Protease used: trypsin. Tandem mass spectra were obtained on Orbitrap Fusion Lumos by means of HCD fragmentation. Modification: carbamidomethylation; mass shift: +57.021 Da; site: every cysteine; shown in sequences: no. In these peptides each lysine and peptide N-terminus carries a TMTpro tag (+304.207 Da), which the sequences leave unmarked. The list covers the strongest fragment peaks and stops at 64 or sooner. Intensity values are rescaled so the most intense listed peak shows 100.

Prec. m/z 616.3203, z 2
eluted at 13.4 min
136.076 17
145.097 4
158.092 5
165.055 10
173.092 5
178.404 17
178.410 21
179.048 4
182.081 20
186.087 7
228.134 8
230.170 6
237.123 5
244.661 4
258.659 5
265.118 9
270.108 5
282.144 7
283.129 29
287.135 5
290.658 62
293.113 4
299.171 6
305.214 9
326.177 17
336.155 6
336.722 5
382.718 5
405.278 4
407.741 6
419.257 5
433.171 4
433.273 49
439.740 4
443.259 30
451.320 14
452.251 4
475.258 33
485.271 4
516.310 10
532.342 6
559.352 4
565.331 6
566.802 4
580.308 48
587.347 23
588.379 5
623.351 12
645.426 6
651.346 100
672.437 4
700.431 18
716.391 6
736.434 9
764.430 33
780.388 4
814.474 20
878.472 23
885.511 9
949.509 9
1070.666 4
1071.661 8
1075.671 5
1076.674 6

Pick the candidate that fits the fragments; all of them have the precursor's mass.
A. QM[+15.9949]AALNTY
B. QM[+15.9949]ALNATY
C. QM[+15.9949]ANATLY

Candidate B: QM[+15.9949]ALNATY. Matched b and y ions per candidate: 6 for A, 8 for B and 4 for C.

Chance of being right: 99%
Peak annotations: 651.35 b3, 433.27 b1, 580.31 b2, 764.43 b4, 283.13 y2, 587.35 b3-CH4SO, 878.47 b5, 182.08 y1, 814.47 b5-CH4SO, 700.43 b4-CH4SO, 136.08 Y immonium, 623.35 a3, 516.31 b2-CH4SO, 949.51 b6, 885.51 b6-CH4SO, 736.43 a4, 265.12 y2-H2O, 305.21 tag ion, 228.13 int LN, 186.09 int NA, 336.16 y3-H2O, 299.17 int ALN, 287.14 int NAT, 173.09 int AT, 158.09 int NA-CO, 405.28 a1, 145.10 int AT-CO